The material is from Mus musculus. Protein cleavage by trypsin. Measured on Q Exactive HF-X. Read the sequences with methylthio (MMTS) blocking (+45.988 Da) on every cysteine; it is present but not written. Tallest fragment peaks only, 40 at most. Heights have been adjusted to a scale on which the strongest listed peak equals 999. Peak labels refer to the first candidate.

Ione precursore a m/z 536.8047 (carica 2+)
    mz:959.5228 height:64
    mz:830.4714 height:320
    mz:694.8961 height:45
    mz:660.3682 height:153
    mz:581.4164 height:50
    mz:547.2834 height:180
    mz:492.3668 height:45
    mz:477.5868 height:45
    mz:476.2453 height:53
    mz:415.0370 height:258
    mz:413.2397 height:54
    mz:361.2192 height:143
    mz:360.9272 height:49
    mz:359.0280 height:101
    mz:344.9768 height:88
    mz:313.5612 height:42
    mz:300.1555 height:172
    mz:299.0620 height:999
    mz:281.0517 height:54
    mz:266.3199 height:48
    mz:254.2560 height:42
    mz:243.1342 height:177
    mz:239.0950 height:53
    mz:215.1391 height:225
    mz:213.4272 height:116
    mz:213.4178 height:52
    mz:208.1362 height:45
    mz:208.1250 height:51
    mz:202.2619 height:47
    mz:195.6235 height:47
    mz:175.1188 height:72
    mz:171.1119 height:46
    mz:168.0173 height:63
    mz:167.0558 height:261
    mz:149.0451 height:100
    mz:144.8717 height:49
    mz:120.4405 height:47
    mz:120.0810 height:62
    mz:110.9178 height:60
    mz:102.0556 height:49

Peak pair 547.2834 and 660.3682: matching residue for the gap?
The gap is 113.0848, which matches leucine or isoleucine (L/I), residue mass 113.0841.

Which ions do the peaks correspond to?
  175.1188 y1
  361.2192 y3
  476.2453 y4
  547.2834 y5
  660.3682 y6
  830.4714 y8
  959.5228 y9
  243.1342 b2
  300.1555 b3
  413.2397 b4
  215.1391 a2
  102.0556 imm. E

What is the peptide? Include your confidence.
LEGLLAN[Deamidated]VSR [99%]

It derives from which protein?
EMILIN-1 (Emilin1, Q99K41), residues 450 to 459.

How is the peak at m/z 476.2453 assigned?
Ion y4 is the peak at m/z 476.2453: the last 4 residues (NVSR), charge 1+.

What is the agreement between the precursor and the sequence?
Error +2.3 ppm vs. calculated m/z 536.8035.

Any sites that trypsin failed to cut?
None.